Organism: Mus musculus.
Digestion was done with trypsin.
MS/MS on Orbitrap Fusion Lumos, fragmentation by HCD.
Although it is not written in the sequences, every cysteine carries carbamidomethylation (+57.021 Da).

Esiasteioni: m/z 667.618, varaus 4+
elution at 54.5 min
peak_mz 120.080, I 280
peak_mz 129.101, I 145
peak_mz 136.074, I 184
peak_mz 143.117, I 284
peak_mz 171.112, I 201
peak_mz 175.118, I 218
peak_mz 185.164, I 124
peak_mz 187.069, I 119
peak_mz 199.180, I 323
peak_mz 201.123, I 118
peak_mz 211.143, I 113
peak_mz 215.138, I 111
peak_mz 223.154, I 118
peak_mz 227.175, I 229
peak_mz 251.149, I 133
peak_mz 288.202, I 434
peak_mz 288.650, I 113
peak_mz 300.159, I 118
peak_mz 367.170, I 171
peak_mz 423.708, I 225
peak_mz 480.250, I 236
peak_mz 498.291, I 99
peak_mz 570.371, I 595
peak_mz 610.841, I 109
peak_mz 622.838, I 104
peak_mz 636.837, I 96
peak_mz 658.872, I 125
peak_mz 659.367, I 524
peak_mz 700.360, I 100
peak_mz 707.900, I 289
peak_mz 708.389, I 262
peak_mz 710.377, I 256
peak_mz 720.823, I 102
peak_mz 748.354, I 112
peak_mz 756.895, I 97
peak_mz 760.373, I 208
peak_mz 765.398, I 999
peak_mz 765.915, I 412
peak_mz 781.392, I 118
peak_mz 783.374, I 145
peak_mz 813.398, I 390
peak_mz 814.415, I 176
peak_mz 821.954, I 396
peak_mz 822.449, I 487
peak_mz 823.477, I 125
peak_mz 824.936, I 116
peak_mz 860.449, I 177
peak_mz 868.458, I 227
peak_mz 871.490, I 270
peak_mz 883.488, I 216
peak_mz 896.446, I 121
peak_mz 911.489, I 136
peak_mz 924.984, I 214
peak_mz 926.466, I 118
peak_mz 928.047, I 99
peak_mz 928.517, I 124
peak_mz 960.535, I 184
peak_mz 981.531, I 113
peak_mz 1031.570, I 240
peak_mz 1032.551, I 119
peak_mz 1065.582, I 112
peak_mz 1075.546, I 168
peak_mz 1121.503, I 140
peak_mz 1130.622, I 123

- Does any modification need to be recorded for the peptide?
  No, none to report.

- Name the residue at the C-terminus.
  R, arginine.

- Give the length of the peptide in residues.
  The peptide has 25 residues.

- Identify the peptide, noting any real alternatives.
  ILEAAEGEIVIDGLNVAHIGLHDLR
Confidence: confident

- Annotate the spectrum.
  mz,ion
822.449,y15²⁺ M+1
288.202,y2
821.954,y15²⁺
813.398,b8
199.180,a2
707.900,y13²⁺
871.490,y16²⁺
1031.570,y9
227.175,b2
175.118,y1
960.535,y8
823.477,y7
622.838,y11²⁺
498.291,b5
756.895,y14-NH3²⁺